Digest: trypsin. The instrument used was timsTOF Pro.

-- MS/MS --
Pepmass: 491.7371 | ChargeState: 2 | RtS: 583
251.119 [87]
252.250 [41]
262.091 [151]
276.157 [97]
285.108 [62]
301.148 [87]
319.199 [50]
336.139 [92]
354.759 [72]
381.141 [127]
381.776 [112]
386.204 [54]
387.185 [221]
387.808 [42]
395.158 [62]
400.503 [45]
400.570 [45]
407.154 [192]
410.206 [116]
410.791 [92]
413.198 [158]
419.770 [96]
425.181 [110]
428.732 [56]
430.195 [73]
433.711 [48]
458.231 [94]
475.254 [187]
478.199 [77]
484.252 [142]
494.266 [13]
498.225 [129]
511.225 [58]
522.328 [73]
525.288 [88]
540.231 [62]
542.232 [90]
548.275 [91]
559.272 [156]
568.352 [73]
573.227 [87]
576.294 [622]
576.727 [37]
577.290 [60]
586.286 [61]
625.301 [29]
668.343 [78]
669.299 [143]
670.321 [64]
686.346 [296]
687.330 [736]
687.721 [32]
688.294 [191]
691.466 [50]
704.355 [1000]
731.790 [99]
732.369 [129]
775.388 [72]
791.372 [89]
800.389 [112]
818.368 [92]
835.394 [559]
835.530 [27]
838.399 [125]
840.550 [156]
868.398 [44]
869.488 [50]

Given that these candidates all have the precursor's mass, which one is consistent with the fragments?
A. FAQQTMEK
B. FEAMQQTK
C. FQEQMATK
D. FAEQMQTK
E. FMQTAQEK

FMQTAQEK, listed as E. Compare the matched b and y ions: 2 for A, 1 for B, 2 for C, 1 for D and 5 for E.

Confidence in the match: high, 99%
Ion assignments: {"276.16": "y2", "475.25": "y4", "576.29": "y5", "704.36": "y6", "835.39": "y7", "386.20": "y3-H2O", "387.19": "y3-NH3", "458.23": "y4-NH3", "559.27": "y5-NH3", "686.35": "y6-H2O", "687.33": "y6-NH3", "818.37": "y7-NH3", "251.12": "a2", "301.15": "internal QTA", "430.20": "internal TAQE"}